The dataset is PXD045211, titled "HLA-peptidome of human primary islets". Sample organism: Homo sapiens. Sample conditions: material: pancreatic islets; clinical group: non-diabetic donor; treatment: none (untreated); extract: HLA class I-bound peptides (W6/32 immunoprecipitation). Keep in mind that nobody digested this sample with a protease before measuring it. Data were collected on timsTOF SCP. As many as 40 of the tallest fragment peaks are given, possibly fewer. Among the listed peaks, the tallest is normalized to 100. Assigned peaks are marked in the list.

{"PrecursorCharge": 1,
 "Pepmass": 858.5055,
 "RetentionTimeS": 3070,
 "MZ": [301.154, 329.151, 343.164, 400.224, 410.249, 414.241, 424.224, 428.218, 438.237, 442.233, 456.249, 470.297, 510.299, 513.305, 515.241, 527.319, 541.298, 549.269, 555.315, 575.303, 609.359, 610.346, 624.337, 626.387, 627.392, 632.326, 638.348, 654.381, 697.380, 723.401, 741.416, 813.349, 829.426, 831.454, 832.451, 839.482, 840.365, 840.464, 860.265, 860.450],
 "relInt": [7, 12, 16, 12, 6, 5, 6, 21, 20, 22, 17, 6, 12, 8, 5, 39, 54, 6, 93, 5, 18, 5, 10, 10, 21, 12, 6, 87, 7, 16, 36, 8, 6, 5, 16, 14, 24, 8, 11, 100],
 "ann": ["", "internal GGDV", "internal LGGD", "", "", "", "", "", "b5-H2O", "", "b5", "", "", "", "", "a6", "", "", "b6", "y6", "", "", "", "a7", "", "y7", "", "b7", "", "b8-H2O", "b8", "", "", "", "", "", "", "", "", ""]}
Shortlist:
1. LLGGDVVSV [very strong]
Molecular formula: C38H67N9O13; Monoisotopic mass: 857.4858 Da; Backbone bonds with an ion: 6 of 8; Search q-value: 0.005; Protein's organism: Homo sapiens